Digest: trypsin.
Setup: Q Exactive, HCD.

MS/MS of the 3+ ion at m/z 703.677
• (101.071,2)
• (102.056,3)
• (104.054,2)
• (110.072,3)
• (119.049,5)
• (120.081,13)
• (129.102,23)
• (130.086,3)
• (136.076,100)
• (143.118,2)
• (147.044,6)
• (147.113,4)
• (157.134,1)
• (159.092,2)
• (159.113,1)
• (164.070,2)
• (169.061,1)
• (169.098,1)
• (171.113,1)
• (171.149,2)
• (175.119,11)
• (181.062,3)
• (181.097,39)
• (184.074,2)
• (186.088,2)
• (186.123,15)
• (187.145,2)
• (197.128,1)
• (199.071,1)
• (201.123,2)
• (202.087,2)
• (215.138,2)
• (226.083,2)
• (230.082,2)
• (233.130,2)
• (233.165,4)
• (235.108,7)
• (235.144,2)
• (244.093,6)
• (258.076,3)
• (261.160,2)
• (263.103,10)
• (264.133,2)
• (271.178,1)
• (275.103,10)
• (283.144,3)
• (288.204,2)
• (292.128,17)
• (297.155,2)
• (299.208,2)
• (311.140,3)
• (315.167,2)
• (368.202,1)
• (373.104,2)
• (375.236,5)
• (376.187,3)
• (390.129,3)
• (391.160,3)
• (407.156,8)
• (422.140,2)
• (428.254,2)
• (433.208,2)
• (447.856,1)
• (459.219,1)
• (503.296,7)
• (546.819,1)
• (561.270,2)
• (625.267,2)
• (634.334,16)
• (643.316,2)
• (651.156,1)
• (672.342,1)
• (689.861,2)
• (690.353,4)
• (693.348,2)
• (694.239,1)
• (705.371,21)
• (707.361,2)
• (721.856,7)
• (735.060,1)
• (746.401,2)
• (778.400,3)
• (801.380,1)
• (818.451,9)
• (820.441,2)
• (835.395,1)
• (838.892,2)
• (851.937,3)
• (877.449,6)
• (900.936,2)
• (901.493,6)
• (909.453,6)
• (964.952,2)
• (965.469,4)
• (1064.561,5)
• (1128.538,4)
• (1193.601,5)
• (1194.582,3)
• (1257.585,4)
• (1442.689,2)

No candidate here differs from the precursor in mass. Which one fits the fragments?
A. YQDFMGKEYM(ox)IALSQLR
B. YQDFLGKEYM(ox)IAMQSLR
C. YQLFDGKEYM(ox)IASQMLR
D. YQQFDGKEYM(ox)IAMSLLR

The answer is YQDFLGKEYM(ox)IAMQSLR, option B. Counting the matched b and y ions gives 8 for A, 17 for B, 12 for C and 4 for D.

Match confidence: secure
Labelled peaks:
  175.119 y1
  288.204 y2
  375.236 y3
  503.296 y4
  634.334 y5
  705.371 y6
  818.451 y7
  1128.538 y9
  1257.585 y10
  693.348 y11++
  1442.689 y12
  721.856 y12++
  778.400 y13++
  851.937 y14++
  909.453 y15++
  292.128 b2
  407.156 b3
  271.178 y2-NH3
  901.493 y8-CH4SO
  1064.561 y9-CH4SO
  1193.601 y10-CH4SO
  689.861 y12-CH4SO++
  746.401 y13-CH4SO++
  877.449 y15-CH4SO++
  900.936 y15-NH3++
  964.952 y16-NH3++
  275.103 b2-NH3
  390.129 b3-NH3
  835.395 b7-NH3
  264.133 a2
  143.118 int(LG-CO)
  171.113 int(LG)
  186.123 int(GK)
  201.123 int(SL)
  233.165 int(FL-CO)
  235.108 int(DF-CO)
  244.093 int(QD)
  261.160 int(FL)
  263.103 int(DF)
  297.155 int(GKE-H2O)
  299.208 int(LGK)
  315.167 int(GKE)
  376.187 int(DFL)
  391.160 int(QDF)
  433.208 int(DFLG)
  101.071 immonium Q
  102.056 immonium E
  104.054 immonium M
  120.081 immonium F
  136.076 immonium Y